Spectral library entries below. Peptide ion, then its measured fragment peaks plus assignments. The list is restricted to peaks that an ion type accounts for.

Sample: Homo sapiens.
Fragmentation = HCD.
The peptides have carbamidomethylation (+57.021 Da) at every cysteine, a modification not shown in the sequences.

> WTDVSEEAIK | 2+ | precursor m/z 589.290
102.055 | 14 imm(E)
129.102 | 100 y1-18
130.086 | 16 y1-17
147.113 | 15 y1
159.092 | 47 imm(W)
260.197 | 8 y2
346.125 | 10 int(SEE)
417.162 | 11 int(SEEA)
676.351 | 14 y6
775.421 | 7 y7
890.443 | 8 y8
991.492 | 7 y9
ID confidence: 99%

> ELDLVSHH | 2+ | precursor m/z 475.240
110.071 | 24 imm(H)
156.077 | 73 y1
201.123 | 24 int(LD-28)
215.139 | 100 a2
225.097 | 28 int(SH)
225.122 | 38 b2-18
229.118 | 16 int(LD)
243.133 | 15 b2
275.125 | 23 y2-18
293.136 | 20 y2
306.156 | 12 int(VSH-18)
324.167 | 20 int(VSH)
340.150 | 43 b3-18
358.160 | 15 b3
380.167 | 89 y3
453.236 | 11 b4-18
466.235 | 20 prec-18^2
479.235 | 84 y4
592.320 | 35 y5
707.346 | 79 y6
ID confidence: 99%